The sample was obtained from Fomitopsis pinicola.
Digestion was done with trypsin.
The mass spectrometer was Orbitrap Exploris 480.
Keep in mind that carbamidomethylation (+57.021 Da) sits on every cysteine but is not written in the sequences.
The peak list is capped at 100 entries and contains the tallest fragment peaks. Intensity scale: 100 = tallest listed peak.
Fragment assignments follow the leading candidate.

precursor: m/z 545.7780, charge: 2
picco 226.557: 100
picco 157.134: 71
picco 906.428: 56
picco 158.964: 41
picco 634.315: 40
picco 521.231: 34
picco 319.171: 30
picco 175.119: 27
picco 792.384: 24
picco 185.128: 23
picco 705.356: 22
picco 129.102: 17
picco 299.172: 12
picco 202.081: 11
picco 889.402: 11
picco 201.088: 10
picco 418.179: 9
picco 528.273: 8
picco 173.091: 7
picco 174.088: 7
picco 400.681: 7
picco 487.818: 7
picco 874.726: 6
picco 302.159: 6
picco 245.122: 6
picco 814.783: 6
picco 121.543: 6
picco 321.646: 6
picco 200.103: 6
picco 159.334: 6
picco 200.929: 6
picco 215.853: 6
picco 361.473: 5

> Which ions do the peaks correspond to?
157.134: a2+, 174.088: internal NS-CO, 175.119: y1+, 185.128: b2+, 202.081: internal NS, 245.122: y2-NH3+, 299.172: b3+, 319.171: y3+, 521.231: y5+, 634.315: y6+, 705.356: y7+, 792.384: y8+, 889.402: y9-NH3+, 906.428: y9+

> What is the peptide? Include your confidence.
{"AINSAISDGSR": "99%"}

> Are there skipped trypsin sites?
Zero missed sites.